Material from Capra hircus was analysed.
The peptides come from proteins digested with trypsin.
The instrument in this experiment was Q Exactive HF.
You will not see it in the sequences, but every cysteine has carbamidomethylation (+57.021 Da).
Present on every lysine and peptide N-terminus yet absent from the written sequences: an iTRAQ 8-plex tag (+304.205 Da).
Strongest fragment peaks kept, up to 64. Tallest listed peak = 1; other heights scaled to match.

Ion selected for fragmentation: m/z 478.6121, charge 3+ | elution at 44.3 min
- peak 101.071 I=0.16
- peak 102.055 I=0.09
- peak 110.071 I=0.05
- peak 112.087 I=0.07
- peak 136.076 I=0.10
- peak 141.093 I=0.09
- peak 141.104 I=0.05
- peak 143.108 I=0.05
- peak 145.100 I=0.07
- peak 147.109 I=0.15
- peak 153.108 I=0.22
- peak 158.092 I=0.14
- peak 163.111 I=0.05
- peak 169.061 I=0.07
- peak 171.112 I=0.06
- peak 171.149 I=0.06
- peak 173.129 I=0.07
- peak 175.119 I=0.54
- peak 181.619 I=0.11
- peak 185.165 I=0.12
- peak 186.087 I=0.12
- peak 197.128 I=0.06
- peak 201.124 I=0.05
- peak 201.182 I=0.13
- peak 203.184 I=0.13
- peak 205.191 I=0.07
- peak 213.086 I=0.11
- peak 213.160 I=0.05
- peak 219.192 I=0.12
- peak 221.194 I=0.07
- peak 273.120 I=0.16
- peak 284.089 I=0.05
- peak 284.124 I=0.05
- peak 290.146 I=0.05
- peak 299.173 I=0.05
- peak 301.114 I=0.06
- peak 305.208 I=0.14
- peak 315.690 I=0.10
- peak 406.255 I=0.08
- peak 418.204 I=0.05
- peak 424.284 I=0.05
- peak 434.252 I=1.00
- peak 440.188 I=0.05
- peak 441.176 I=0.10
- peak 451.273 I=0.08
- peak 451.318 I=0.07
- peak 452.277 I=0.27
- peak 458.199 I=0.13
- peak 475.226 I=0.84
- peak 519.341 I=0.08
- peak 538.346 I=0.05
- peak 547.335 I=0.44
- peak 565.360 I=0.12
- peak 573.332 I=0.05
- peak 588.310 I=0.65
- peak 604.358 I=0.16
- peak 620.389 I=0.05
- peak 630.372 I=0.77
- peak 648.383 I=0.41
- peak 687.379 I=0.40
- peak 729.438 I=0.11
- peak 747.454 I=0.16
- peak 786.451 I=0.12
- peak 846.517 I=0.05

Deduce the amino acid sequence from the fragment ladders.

The neutral mass of the precursor (m/z 478.6121, 3+) is 1432.814 Da.

From a start of water plus a proton (19.018), the y ions read from the C-terminal end:
y1 175.119: +156.101 = R
y2 290.146: +115.027 = D
y3 418.204: +128.058 = Q
y4 475.226: +57.022 = G
y5 588.310: +113.084 = L/I
y6 687.379: +99.069 = V
y7 786.451: +99.072 = V
The gap from the last y ion to the whole peptide (MH+) is 647.37, which corresponds to unidentified residues

We read the b series from the N-terminus, starting from a proton (1.007):
b1 434.252: +433.245 = E with the terminal +304.21
b2 547.335: +113.083 = L/I
b3 648.383: +101.048 = T
b4 747.454: +99.071 = V
b5 846.517: +99.063 = V

The peptide that matches is ELTVVLGQDR, with a calculated mass of 1432.819 Da. The masses do not tell L from I, so that choice is not read from the ladders.

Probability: 0.99
Peak assignments: y1 175.119, y2 290.146, y3 418.204, y4 475.226, y5 588.310, y6 687.379, y7 786.451, b1 434.252, b2 547.335, b3 648.383, b4 747.454, b5 846.517, y1-NH3 158.092, y2-NH3 273.120, y4-NH3 458.199, b3-H2O 630.372, b4-H2O 729.438, a2 519.341, a3 620.389, internal LG 171.112, internal TV-CO 173.129, internal VL-CO 185.165, internal GQ 186.087, internal TV 201.124, internal VL 213.160, internal LGQ 299.173, internal GQD 301.114, Imm-Q 101.071, Imm-E 102.055, Imm-R-NH3 112.087